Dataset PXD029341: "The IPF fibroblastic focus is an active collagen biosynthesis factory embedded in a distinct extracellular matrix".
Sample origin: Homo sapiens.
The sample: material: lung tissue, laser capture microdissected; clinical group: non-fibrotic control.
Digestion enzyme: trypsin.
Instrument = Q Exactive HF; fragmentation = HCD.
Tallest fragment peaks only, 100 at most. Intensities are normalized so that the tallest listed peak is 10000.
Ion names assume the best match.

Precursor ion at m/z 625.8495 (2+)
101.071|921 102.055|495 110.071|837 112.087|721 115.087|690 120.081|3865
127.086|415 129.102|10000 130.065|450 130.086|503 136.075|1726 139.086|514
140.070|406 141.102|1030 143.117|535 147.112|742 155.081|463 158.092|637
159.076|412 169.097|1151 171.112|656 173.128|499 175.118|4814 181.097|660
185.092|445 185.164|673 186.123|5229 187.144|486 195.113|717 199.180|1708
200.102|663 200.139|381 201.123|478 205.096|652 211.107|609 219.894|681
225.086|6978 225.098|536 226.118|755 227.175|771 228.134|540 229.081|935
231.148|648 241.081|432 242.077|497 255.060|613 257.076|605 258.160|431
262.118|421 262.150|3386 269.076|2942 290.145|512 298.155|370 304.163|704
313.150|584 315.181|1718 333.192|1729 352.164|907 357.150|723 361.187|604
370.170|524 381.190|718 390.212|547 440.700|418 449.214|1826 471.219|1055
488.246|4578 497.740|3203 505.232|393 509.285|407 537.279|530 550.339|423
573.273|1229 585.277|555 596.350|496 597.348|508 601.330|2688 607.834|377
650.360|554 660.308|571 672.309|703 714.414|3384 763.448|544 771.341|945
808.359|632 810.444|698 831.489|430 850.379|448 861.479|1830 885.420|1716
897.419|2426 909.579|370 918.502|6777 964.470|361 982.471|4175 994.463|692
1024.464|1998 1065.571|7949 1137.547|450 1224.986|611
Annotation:
175.118 y1 +R
262.150 y2 +S
488.246 y4 +PE
601.330 y5 +L
714.414 y6 +L
861.479 y7 +F
918.502 y8 +G
1065.571 y9 +F
186.123 b2 +GK
333.192 b3 +F
390.212 b4 +G
537.279 b5 +F
650.360 b6 +L
763.448 b7 +L
158.092 y1-NH3
471.219 y4-NH3
169.097 b2-NH3
315.181 b3-H2O
509.285 a5
199.180 LL-CO internal
205.096 FG internal
227.175 LL internal
352.164 FGF internal
102.055 imm E
112.087 imm R-NH3
120.081 imm F
Sequence: GKFGFLLPESR, probability 99%
Mods: none; Cleavages seen: 8 of 10; Protein: Mast cell carboxypeptidase A (CPA3, P15088); Species: Homo sapiens